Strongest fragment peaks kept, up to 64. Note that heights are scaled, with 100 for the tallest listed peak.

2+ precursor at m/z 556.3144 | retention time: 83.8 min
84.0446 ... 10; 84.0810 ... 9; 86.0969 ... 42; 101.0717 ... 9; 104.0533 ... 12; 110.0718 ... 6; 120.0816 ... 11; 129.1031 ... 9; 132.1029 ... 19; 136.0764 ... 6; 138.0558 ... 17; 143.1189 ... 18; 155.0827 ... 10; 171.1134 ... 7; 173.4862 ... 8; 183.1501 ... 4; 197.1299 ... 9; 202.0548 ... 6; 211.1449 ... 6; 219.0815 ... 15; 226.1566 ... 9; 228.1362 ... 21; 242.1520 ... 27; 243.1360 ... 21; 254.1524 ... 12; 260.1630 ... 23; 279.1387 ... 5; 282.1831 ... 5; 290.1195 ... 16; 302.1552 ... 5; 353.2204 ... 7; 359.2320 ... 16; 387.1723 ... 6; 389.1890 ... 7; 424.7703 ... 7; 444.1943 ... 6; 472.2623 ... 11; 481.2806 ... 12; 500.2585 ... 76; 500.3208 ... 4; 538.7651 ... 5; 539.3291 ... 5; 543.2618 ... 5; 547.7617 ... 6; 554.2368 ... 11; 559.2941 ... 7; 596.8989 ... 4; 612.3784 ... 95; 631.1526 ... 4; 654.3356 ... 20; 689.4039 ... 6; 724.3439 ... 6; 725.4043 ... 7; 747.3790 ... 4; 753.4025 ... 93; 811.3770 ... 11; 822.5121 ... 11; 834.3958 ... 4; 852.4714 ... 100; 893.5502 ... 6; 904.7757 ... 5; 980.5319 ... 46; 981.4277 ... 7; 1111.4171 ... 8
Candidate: AM[+15.9949]APLPGVVQI
Confidence: 0.99
Modifications: oxidation on M2 | Formula: C50H86N12O14S | Monoisotopic mass: 1110.6107 Da | Mass error: +3.2 ppm | Explained intensity: 76% | Precursor neutral mass: 1110.614 Da | Residues the ladder does not order: A1-M2, P6-G7
Peak labels: 84.04 = imm Q-NH3, 86.10 = imm L/I, 101.07 = imm Q, 104.05 = imm M, 132.10 = y1+, 155.08 = b2-CH4SO+, 183.15 = PL-CO internal, 211.14 = PL internal, 219.08 = b2+, 228.14 = VQ internal, 242.15 = y2-H2O+, 243.14 = y2-NH3+, 254.15 = PGV internal, 260.16 = y2+, 282.18 = APL internal, 290.12 = b3+, 353.22 = PGVV internal, 359.23 = y3+, 387.17 = b4+, 472.26 = a5+, 481.28 = PGVVQ internal, 500.26 = b5+, 612.38 = y6+, 654.34 = b7+, 689.40 = b8-CH4SO+, 725.40 = a8+, 753.40 = b8+, 822.51 = y8+, 852.47 = b9+, 893.55 = y9+, 980.53 = b10+

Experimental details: The sample under study is from Homo sapiens. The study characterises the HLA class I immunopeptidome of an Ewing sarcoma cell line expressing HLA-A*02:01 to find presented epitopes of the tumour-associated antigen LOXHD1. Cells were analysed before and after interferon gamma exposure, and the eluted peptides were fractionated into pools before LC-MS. Sample details: run type: fraction series; strain: SK-N-MC expressing HLA-A*02:01; material: cells; health: Ewing sarcoma; treatment: untreated; extract: HLA class I peptides (bb7.2 immunoprecipitation); fraction: 7. Enzyme: none (no digestion step). Acquisition instrument: Orbitrap Fusion.